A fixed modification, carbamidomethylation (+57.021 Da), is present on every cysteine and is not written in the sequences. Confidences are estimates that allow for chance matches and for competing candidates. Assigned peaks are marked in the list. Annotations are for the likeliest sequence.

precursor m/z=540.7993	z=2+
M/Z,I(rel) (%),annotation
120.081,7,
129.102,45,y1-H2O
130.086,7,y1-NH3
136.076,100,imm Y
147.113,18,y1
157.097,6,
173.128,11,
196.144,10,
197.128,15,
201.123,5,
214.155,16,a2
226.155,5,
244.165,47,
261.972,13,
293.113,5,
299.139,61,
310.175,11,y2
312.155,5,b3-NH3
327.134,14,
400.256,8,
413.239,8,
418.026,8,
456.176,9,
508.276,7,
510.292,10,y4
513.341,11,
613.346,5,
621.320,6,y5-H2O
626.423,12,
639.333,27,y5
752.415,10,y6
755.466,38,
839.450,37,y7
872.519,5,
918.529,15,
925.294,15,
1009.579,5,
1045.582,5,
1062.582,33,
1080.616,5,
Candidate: QISIESLYK
Estimated probability: 99%
Formula: C49H81N11O16
Theoretical neutral mass: 1079.5863 Da
Precursor error: -2.1 ppm
Matched intensity: 43%
Backbone bonds with an ion: 6 of 8

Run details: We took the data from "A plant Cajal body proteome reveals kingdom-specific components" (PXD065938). The sample was taken from Nicotiana benthamiana. Sample details: material: leaf nuclear fractions and isolated Cajal bodies; extract: fluorescence-activated sorted nuclei and particles, crosslink reversed; method: label-free, Orbitrap Exploris 480, top20 HCD; pooled peak list. The peptides come from proteins digested with trypsin. The peak lists were processed by MaxQuant, which moves fragments of known charge to their 1+ m/z.